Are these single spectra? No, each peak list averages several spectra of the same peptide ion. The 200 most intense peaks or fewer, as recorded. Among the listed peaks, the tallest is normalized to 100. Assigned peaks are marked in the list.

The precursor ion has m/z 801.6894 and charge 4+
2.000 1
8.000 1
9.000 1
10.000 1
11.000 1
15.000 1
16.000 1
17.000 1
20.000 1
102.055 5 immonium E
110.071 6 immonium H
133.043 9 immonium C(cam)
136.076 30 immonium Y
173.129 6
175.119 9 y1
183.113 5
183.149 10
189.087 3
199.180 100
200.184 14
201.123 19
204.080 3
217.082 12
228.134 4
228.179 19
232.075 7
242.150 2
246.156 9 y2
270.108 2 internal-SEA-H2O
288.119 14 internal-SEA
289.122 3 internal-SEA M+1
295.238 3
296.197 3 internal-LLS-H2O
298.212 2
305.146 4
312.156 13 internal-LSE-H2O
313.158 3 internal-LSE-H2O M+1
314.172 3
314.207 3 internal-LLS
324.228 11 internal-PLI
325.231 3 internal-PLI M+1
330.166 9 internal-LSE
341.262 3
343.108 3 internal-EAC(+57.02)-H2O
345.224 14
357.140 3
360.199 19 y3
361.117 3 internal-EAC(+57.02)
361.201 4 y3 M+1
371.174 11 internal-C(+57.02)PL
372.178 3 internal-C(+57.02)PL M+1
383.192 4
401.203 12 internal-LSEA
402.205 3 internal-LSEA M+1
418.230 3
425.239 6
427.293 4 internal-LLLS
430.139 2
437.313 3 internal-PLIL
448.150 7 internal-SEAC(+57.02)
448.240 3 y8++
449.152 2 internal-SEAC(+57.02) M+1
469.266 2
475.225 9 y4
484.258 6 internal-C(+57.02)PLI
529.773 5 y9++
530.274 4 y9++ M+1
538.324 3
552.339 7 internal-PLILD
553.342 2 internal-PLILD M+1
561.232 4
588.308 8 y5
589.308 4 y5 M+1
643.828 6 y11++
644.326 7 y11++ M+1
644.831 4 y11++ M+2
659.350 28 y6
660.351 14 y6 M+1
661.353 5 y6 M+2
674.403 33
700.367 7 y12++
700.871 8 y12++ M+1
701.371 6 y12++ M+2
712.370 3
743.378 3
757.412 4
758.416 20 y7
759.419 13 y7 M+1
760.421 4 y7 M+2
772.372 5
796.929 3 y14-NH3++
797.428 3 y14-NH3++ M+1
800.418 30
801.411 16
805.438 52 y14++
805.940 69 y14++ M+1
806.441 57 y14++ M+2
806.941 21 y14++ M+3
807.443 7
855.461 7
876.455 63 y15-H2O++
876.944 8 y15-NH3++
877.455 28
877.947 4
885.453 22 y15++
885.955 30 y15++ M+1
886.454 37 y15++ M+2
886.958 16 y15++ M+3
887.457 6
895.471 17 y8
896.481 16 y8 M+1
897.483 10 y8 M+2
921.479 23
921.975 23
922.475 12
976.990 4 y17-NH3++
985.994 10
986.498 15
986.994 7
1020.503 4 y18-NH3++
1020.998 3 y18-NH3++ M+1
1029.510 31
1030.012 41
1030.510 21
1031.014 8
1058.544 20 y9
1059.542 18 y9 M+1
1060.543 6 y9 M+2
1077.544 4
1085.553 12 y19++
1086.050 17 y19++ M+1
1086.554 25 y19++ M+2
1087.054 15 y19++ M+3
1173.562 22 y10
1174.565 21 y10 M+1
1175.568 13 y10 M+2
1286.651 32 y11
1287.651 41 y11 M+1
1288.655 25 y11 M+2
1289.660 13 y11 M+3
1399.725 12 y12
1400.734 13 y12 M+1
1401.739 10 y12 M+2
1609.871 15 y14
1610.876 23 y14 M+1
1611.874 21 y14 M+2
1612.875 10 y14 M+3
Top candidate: GIPVRERLLLSEAC(+57.02)PLILDYHVALDNAR
Confidence: confident, 99%
Runners-up: none found
Mods: carbamidomethylation on C14
Chemical formula: C142H235N41O41S
Matched intensity: 66%
Taxon: Escherichia coli
Order not shown by the fragments: G1-L9, L10-A13, P15-L16

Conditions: The sample analysed here came from Escherichia coli. Fragmentation was carried out by HCD.